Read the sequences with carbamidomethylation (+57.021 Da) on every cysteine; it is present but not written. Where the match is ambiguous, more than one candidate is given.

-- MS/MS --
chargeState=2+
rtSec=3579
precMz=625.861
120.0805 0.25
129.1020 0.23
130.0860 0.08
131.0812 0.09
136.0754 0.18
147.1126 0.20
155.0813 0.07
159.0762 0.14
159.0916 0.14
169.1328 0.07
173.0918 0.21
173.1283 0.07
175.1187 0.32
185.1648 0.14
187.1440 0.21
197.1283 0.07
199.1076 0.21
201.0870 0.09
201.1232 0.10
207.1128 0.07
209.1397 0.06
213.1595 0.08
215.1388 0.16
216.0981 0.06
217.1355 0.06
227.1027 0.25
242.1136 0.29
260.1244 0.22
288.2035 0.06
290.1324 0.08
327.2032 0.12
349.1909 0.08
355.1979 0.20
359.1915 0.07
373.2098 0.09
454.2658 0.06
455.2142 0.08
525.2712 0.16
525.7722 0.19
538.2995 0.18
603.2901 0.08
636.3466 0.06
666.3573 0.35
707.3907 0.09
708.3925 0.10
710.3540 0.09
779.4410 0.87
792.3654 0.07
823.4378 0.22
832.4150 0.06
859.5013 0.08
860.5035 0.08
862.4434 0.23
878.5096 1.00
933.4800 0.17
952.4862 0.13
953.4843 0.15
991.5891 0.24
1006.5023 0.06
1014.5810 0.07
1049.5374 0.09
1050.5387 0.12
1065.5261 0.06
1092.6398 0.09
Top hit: SATIVLQSYLR [0.99]
PTMs: none | Intensity explained: 54% | Bond coverage: 8 of 10 | From protein: Unconventional myosin-Va (MYO5A, A0A6J2B883) | Residues: 839-849 | Measured neutral mass: 1249.707 Da
What each peak is: a2 at 131.0812 | imm Y at 136.0754 | internal AT-H2O at 155.0813 | b2 at 159.0762 | internal AT at 173.0918 | y1 at 175.1187 | internal IV-CO at 185.1648 | internal TI-CO at 187.1440 | internal TI-H2O at 197.1283 | internal IV at 213.1595 | internal TI at 215.1388 | internal QS at 216.0981 | b3-H2O at 242.1136 | b3 at 260.1244 | y2 at 288.2035 | b4-H2O at 355.1979 | b4 at 373.2098 | b5-H2O at 454.2658 | y4 at 538.2995 | y5 at 666.3573 | y6 at 779.4410 | y7-H2O at 860.5035 | y7 at 878.5096 | y8 at 991.5891 | y9 at 1092.6398
Likely also present: AEPELDFVAMK/2 at m/z 625.31, with y1 at 147.1126 | b2 at 201.0870 | y3 at 349.1909 | y6 at 710.3540 | y7 at 823.4378 | y8 at 952.4862 | y9 at 1049.5374

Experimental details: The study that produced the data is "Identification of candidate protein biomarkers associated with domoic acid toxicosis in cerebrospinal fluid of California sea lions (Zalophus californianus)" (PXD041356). Species: Zalophus californianus. Proteomics of cerebrospinal fluid from stranded California sea lions to find candidate biomarkers of domoic acid toxicosis. Animals were grouped as acute toxicosis (n=8), chronic toxicosis (n=19) or no toxicosis (n=13), with 40 post-mortem CSF samples analysed label-free. The sample: material: cerebrospinal fluid; setting: stranded animals in rehabilitation, collected post-mortem. The proteins were cleaved with trypsin. For these measurements the instrument was Orbitrap Fusion Lumos.